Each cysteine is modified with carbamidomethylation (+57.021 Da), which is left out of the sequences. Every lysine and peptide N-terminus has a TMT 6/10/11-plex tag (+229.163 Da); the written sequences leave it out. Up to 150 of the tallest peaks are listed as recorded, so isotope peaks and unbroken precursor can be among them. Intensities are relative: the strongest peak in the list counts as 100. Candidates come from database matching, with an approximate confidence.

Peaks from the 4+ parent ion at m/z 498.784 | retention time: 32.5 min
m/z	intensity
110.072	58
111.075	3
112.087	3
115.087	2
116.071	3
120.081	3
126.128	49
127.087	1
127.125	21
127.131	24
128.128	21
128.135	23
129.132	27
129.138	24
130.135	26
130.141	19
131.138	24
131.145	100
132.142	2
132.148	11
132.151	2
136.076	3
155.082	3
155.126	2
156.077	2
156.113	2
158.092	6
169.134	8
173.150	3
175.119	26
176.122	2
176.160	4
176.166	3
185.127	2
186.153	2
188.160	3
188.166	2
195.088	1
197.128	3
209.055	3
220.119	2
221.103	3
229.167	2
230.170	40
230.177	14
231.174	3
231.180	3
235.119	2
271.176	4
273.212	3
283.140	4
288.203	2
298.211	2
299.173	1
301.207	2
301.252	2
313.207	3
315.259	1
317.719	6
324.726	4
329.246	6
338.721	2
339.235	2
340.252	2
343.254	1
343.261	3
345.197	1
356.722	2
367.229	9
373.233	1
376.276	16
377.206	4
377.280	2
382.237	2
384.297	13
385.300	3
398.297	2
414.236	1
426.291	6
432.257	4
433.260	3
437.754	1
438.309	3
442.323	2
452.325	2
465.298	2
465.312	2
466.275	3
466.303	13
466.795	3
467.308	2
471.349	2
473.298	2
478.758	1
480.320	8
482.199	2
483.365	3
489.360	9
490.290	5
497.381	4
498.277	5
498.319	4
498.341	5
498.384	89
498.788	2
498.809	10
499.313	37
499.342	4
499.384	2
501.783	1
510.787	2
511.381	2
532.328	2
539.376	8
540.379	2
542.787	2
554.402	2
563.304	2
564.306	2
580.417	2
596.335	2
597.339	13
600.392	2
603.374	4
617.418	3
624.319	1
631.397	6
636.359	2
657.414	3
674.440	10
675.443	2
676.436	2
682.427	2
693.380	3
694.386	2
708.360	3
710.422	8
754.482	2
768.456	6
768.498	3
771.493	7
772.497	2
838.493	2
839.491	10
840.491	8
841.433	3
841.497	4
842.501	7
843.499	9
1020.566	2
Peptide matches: {"M[+15.9949]LLHSEQHPGQLK": "almost certain, 99%"}
PTMs: oxidation on M1
Elemental formula: C82[13C]8H148N22[15N]2O24S
Intensity explained: 52%
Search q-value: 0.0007
From protein: Pyrroline-5-carboxylate reductase 1, mitochondrial (PYCR1, P32322)
Location: 216-228
Species: Homo sapiens
Residues whose order the peaks leave open: H4-S5
Peaks accounted for: 376.276 is y1; 489.360 is y2; 617.418 is y3; 674.440 is y4; 771.493 is y5; 377.206 is b1; 490.290 is b2; 603.374 is b3; 414.236 is b5²⁺; 478.758 is b6²⁺; 542.787 is b7²⁺; 471.349 is y2-H2O; 600.392 is y3-NH3; 657.414 is y4-NH3; 426.291 is b2-CH4SO; 539.376 is b3-CH4SO; 676.436 is b4-CH4SO; 1020.566 is b7-CH4SO; 283.140 is int PGQ; 299.173 is int GQL; 482.199 is int HSEQ; 110.072 is imm. H; 230.170 is tag ion; 126.128 is reporter ion; 127.125 is reporter ion; 127.131 is reporter ion; 128.128 is reporter ion; 128.135 is reporter ion; 129.132 is reporter ion; 129.138 is reporter ion; 130.135 is reporter ion; 130.141 is reporter ion; 131.138 is reporter ion; 131.145 is reporter ion; 111.075 is imm. H isotope; 132.142 is reporter ion isotope; 132.148 is reporter ion isotope; 231.174 is tag ion isotope; 377.280 is y1 isotope; 540.379 is b3-CH4SO isotope; 675.443 is y4 isotope; 772.497 is y5 isotope

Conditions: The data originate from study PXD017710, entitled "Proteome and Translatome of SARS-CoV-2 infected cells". Origin (species): Homo sapiens. Experimental condition: run type: fraction series; material: cells; fraction: 7. Protease for the digest: trypsin. How were the spectra acquired? On Q Exactive HF, using HCD.